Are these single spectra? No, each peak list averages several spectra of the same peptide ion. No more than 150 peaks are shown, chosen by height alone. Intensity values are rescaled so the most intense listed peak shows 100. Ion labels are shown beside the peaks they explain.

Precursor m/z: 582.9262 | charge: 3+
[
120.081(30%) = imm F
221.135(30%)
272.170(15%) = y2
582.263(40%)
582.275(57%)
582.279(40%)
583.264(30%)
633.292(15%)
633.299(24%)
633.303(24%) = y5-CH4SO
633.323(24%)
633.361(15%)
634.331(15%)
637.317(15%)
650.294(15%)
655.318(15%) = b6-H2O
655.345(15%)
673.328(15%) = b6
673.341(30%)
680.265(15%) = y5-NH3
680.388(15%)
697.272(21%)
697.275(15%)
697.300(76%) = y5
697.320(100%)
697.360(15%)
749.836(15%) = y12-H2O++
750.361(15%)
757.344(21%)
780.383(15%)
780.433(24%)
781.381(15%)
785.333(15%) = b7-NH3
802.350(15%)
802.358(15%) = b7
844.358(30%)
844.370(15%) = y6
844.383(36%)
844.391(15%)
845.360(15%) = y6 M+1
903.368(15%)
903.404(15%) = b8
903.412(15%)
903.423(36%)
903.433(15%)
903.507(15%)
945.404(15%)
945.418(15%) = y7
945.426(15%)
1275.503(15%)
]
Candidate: TENKAEETFDYM(ox)PR [probable]
Monoisotopic mass: 1745.7567 Da; Intensity explained: 26%

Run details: The sample analysed here came from Zea mays. These are CID spectra.